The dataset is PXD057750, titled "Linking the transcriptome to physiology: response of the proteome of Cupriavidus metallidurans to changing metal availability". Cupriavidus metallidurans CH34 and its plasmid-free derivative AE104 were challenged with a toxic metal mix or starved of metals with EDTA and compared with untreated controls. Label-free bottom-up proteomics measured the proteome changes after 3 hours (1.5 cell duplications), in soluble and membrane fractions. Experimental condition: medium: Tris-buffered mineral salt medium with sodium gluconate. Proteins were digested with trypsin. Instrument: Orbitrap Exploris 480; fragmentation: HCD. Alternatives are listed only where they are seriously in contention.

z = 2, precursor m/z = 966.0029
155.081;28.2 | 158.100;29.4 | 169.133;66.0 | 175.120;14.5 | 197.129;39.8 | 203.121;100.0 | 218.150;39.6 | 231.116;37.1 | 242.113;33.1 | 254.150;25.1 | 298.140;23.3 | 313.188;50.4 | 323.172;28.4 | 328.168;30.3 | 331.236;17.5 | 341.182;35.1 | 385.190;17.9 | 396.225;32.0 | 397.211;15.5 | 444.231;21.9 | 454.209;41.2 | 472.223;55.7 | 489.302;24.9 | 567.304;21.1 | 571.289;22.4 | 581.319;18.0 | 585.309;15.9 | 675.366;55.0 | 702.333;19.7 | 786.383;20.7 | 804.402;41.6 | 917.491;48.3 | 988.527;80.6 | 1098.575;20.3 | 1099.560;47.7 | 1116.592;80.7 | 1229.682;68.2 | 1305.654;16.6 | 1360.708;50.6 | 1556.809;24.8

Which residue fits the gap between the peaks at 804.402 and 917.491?
Between the peaks lies a gap of 113.089, matching leucine or isoleucine (L/I), for which the residue mass is 113.084.

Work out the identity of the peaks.
218.150 is y2 +AK, 331.236 is y3 +I, 489.302 is y5 +SA, 675.366 is y7 +GE, 804.402 is y8 +E, 917.491 is y9 +L, 988.527 is y10 +A, 1116.592 is y11 +Q, 1229.682 is y12 +I, 1360.708 is y13 +M, 1556.809 is y15 +PV, 231.116 is b2 +MV, 472.223 is b5 +SGP, 571.289 is b6 +V, 702.333 is b7 +M, 1098.575 is y11-H2O, 1099.560 is y11-NH3, 454.209 is b5-H2O, 203.121 is a2, 155.081 is internal GP, 169.133 is internal PV-CO, 197.129 is internal PV, 242.113 is internal SGP, 254.150 is internal GPV, 313.188 is internal IQA, 328.168 is internal PVM, 341.182 is internal VSGP, 385.190 is internal GPVM

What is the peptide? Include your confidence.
{"MVSGPVMIQALEGESAIAK": "99%"}

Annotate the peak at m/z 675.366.
The ion y7 accounts for m/z 675.366: the last 7 residues (GESAIAK), charge 1+.

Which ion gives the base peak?
Assignment for m/z 203.121: a2, i.e. the first 2 residues (MV), charge 1+, minus CO.

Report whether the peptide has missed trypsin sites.
None.

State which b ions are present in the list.
b2, b5, b6 and b7.